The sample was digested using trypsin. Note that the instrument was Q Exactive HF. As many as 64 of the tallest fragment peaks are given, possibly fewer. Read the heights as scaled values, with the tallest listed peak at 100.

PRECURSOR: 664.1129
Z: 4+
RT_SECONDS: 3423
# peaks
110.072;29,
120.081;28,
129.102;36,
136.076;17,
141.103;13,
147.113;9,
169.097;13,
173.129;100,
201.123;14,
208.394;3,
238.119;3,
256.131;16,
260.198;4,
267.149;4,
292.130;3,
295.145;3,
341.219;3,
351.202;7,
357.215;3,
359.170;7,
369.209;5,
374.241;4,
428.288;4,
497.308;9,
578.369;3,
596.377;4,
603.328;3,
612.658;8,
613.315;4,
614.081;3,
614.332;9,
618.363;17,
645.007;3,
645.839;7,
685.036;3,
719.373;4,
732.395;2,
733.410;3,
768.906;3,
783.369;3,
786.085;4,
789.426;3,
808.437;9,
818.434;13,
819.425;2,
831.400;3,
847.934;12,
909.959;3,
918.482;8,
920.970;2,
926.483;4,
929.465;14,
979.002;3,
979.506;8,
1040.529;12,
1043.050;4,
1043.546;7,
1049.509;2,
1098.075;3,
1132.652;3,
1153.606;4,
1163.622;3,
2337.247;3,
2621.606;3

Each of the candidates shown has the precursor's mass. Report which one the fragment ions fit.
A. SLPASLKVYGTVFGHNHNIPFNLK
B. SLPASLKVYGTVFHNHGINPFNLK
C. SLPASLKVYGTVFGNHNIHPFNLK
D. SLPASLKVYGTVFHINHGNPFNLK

Candidate D, SLPASLKVYGTVFHINHGNPFNLK. Matched ions (b and y): 17 for A, 19 for B, 17 for C and 22 for D.

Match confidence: 0.99
Labelled peaks: imm(H) at 110.072 | imm(F) at 120.081 | y1-18 at 129.102 | imm(Y) at 136.076 | internal PA-28 at 141.103 | y1 at 147.113 | internal PA at 169.097 | a2 at 173.129 | b2 at 201.123 | internal PAS-18 at 238.119 | internal PAS at 256.131 | y2 at 260.198 | a4 at 341.219 | b4-18 at 351.202 | y3-17 at 357.215 | internal NPF at 359.170 | b4 at 369.209 | y3 at 374.241 | internal SLKV at 428.288 | internal PASLK at 497.308 | internal PASLKV at 596.377 | y22^4 at 614.081 | y5 at 618.363 | y11^2 at 645.839 | y12^2 at 719.373 | y6 at 732.395 | y19^3 at 733.410 | y13^2 at 768.906 | y21^3 at 786.085 | y7 at 789.426 | y22^3 at 818.434 | y14^2 at 819.425 | y15^2 at 847.934 | y16-17^2 at 920.970 | y8 at 926.483 | y16^2 at 929.465 | y17^2 at 979.002 | y9 at 1040.529 | y18^2 at 1043.050 | y18^2 M+1 at 1043.546 | y10 at 1153.606